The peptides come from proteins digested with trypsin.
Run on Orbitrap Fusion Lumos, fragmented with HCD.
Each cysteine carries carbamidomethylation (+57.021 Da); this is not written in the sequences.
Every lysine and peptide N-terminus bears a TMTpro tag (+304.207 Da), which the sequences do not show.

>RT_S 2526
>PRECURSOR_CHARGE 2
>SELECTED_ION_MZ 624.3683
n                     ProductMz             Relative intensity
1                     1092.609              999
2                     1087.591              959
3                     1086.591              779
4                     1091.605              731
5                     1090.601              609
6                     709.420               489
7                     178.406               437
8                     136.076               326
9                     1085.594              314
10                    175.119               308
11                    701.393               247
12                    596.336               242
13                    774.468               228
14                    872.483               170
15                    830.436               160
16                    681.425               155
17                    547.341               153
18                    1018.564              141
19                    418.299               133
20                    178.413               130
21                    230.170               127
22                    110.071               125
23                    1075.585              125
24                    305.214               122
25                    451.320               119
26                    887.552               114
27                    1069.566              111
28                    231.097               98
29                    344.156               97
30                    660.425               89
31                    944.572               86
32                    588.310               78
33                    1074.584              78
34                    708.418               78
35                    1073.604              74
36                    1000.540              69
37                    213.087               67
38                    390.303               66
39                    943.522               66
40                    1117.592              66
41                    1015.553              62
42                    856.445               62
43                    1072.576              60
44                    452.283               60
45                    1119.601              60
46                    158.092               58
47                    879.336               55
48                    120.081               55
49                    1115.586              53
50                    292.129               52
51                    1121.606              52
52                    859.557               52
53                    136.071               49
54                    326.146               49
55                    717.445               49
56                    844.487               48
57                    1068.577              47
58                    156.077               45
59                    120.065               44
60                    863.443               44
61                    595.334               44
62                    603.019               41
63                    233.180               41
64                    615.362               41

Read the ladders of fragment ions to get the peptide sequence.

From precursor m/z 624.3683 and charge 2+, the neutral mass comes to 1246.722 Da.

y series, read from the C-terminus, beginning at water plus a proton (19.018):
y1 175.119: +156.101 = R
y? 588.310: +413.191 = a stretch that the mass alone does not identify
y? 701.393: +113.083 = L/I
y? 830.436: +129.043 = E
Final y -> MH+: 417.29 = L/I with the terminal +304.21

b ladder, read from the N-terminal end, beginning with a proton (1.007):
b1 418.299: +417.292 = L/I with the terminal +304.21
b2 547.341: +129.042 = E
b3 660.425: +113.084 = L/I
b4 717.445: +57.020 = G
b5 774.468: +57.023 = G
b6 887.552: +113.084 = L/I
b7 944.572: +57.020 = G
From the final b ion to the full peptide (MH+, water subtracted): 285.15 = a gap, perhaps E + R, or V + W

Between the cleavages of b 944.572 and y 175.119, by the precursor mass: 129.05 = E

The match is the peptide LELGGLGER. Its calculated mass is 1246.721 Da. The mass differences alone cannot distinguish L from I.

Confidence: 0.99
Ions assigned: 158.092 is y1-NH3; 175.119 is y1; 305.214 is whole tag; 344.156 is y3-NH3; 390.303 is a1; 418.299 is b1; 547.341 is b2; 588.310 is y6; 615.362 is prec-H2O(2+); 660.425 is b3; 701.393 is y7; 717.445 is b4; 774.468 is b5; 830.436 is y8; 859.557 is a6; 887.552 is b6; 944.572 is b7